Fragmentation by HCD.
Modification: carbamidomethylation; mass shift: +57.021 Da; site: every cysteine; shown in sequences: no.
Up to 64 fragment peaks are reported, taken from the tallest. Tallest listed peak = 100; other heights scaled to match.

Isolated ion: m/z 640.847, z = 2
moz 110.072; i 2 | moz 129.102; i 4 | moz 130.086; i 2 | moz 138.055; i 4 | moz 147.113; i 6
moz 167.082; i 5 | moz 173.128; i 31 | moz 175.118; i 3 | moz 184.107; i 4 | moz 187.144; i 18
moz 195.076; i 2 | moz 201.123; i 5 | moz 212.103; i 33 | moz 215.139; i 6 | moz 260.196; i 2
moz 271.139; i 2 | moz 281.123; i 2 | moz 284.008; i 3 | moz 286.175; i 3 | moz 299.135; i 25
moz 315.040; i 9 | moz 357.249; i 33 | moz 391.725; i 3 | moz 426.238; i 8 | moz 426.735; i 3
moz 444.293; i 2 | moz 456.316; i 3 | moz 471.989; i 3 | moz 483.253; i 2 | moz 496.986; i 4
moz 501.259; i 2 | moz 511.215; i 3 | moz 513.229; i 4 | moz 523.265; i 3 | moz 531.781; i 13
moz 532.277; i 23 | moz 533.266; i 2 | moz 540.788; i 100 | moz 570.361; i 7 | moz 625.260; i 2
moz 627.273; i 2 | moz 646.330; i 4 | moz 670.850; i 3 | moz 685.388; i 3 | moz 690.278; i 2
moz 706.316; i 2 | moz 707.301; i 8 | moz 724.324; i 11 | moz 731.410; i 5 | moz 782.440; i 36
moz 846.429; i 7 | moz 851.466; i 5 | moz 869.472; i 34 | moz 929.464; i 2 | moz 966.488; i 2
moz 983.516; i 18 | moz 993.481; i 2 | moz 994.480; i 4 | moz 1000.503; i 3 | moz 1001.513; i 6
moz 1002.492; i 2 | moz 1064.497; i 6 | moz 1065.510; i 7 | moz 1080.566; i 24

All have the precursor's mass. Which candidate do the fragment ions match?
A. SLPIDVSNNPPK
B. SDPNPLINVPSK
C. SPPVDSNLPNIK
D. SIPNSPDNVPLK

The answer is SIPNSPDNVPLK, option D.

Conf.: 0.99
Interpreted peaks: y(1)-H2O (129.102); y(1)-NH3 (130.086); y(1) (147.113); a(2) (173.128); internal-PN-CO (184.107); b(2) (201.123); internal-PN (212.103); y(2) (260.196); internal-PNS-H2O (281.123); internal-PNS (299.135); y(3) (357.249); y(7)²⁺ (391.725); y(8)-H2O²⁺ (426.238); y(4) (456.316); y(9)-H2O²⁺ (483.253); internal-PNSPD (511.215); y(10)-H2O²⁺ (531.781); y(10)-NH3²⁺ (532.277); y(10)²⁺ (540.788); y(5) (570.361); internal-PNSPDN (625.260); y(6) (685.388); y(7) (782.440); y(8)-H2O (851.466); y(8) (869.472); y(9)-NH3 (966.488); y(9) (983.516); y(10) (1080.566)